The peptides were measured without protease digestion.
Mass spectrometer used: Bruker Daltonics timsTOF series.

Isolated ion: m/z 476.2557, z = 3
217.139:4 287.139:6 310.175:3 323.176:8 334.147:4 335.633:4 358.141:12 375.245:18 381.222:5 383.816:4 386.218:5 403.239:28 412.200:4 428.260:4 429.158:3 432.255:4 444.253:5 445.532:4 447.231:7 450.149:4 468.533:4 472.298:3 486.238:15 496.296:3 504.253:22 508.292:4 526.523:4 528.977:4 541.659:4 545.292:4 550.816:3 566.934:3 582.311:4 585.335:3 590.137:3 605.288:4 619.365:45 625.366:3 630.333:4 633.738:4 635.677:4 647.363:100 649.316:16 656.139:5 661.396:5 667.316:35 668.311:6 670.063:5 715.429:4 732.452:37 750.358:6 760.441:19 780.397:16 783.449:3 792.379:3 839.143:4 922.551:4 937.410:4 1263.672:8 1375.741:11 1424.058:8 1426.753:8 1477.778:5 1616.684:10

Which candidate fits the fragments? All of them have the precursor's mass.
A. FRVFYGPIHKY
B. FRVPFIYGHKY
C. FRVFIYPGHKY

B, that is, FRVPFIYGHKY.

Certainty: confident
Marked peaks:
m/z 310.18: y2
m/z 447.23: y3
m/z 504.25: y4
m/z 667.32: y5
m/z 780.40: y6
m/z 403.24: b3
m/z 647.36: b5
m/z 760.44: b6
m/z 486.24: y4-H2O
m/z 386.22: b3-NH3
m/z 630.33: b5-NH3
m/z 375.25: a3
m/z 619.37: a5
m/z 732.45: a6
m/z 1426.75: prec
m/z 323.18: int GHK
m/z 668.31: y5 isotope